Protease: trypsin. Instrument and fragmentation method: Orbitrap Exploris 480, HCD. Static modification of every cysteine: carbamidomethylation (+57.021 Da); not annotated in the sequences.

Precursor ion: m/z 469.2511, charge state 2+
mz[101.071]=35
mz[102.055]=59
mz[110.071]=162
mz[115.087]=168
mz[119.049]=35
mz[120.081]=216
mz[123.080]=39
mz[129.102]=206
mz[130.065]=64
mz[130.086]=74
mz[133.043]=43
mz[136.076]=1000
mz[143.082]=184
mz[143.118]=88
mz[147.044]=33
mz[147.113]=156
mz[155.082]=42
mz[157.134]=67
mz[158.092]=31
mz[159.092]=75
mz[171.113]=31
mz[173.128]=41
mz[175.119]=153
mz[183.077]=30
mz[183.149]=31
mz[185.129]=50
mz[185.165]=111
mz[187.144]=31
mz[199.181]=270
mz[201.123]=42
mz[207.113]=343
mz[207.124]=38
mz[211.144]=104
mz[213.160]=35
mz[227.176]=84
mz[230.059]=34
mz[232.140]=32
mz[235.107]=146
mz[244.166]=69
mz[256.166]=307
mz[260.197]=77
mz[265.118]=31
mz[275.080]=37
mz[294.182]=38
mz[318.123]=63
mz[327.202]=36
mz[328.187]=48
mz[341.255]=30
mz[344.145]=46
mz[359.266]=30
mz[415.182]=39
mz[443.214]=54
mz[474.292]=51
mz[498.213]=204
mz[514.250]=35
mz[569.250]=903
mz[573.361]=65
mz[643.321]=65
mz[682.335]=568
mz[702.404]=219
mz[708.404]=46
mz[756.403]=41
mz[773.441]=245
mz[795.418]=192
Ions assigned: {"175.119": "y1 +R", "498.213": "y3 +YC", "569.250": "y4 +A", "682.335": "y5 +I", "795.418": "y6 +L", "143.082": "b2 +AA", "256.166": "b3 +L", "158.092": "y1-NH3", "318.123": "y2-NH3", "115.087": "a2", "157.134": "internal-AL-CO", "185.129": "internal-AL", "199.181": "internal-LI-CO", "207.113": "internal-AY-CO", "227.176": "internal-LI", "235.107": "internal-AY", "133.043": "imm. C(cam)", "136.076": "imm. Y"}
Top candidate: AALIAYCR (confidence 99%)
Modified residues: only the fixed ones | Calculated monoisotopic mass: 936.4851 Da | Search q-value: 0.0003 | Observed mass: 936.488 Da